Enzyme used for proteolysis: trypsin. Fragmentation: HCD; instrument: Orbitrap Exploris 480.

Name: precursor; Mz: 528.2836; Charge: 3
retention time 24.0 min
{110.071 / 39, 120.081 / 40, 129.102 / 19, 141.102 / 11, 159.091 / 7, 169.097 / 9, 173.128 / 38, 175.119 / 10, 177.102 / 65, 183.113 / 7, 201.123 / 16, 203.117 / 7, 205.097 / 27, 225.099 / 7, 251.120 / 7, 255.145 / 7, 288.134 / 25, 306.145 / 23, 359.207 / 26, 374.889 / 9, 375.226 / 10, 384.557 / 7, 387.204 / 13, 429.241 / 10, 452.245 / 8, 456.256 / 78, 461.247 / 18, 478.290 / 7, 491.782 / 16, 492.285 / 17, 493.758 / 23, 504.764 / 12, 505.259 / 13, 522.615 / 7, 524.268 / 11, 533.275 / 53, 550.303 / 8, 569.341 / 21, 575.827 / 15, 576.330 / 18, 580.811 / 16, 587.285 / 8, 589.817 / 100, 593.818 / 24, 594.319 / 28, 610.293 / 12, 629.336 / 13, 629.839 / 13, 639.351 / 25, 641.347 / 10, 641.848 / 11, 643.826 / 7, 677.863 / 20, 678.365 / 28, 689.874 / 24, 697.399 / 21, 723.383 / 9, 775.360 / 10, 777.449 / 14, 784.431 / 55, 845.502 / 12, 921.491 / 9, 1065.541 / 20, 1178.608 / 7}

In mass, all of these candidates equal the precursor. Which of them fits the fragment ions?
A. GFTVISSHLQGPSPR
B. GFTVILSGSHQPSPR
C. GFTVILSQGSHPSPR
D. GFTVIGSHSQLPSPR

Result: D, GFTVIGSHSQLPSPR. Per candidate, the matched b and y ions number 12 for A, 11 for B, 11 for C and 16 for D.

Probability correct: 99%
Marked peaks: 175.119: y1, 359.207: y3, 456.256: y4, 569.341: y5, 697.399: y6, 784.431: y7, 921.491: y8, 461.247: y8++, 504.764: y9++, 1065.541: y10, 533.275: y10++, 589.817: y11++, 639.351: y12++, 689.874: y13++, 205.097: b2, 306.145: b3, 255.145: y2-NH3, 452.245: y8-H2O++, 524.268: y10-H2O++, 580.811: y11-H2O++, 288.134: b3-H2O, 387.204: b4-H2O, 177.102: a2, 173.128: TV-CO internal, 183.113: TV-H2O internal, 201.123: TV internal, 225.099: SH internal, 110.071: immonium H, 120.081: immonium F